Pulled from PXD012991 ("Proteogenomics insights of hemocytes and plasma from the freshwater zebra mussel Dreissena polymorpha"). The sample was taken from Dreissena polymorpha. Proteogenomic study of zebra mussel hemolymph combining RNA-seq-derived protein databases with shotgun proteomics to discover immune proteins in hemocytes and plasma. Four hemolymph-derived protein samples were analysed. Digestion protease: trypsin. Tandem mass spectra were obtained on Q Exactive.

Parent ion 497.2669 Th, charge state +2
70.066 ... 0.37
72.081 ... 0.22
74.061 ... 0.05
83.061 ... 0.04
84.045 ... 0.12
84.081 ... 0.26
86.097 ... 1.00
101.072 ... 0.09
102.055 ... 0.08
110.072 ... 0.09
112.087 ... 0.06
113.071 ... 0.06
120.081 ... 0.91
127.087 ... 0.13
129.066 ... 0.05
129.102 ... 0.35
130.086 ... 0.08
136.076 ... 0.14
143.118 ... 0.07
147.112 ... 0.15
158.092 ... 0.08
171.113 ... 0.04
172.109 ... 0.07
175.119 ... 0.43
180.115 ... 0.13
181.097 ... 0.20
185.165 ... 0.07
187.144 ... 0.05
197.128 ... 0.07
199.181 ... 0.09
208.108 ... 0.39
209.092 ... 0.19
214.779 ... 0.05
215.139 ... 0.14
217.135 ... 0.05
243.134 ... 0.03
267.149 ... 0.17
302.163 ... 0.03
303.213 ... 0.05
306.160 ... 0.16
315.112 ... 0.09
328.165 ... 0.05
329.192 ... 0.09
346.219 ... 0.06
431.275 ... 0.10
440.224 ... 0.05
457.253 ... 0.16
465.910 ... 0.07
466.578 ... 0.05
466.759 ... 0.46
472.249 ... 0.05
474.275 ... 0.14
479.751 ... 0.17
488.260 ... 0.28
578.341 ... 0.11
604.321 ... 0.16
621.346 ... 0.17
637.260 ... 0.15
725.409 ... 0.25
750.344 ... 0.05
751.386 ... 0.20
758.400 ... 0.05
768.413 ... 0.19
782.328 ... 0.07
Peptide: QPFFQK(+43.01)R, very likely, 90%
Mods: carbamylation on K6; Formula: C46H68N14O11; Calculated monoisotopic mass: 992.5192 Da; Share of listed intensity explained: 41%; Cleavages seen: 5 of 6; Residues whose order the peaks leave open: Q1-P2
Fragment ions: 70.066 -> immonium P, 84.045 -> immonium Q-NH3, 101.072 -> a1, 112.087 -> immonium R-NH3, 120.081 -> immonium F, 158.092 -> y1-NH3, 175.119 -> y1, 208.108 -> b2-H2O, 209.092 -> b2-NH3, 329.192 -> y2-NH3, 346.219 -> y2, 457.253 -> y3-NH3, 474.275 -> y3, 488.260 -> prec-H2O^2+, 604.321 -> y4-NH3, 621.346 -> y4, 751.386 -> y5-NH3, 768.413 -> y5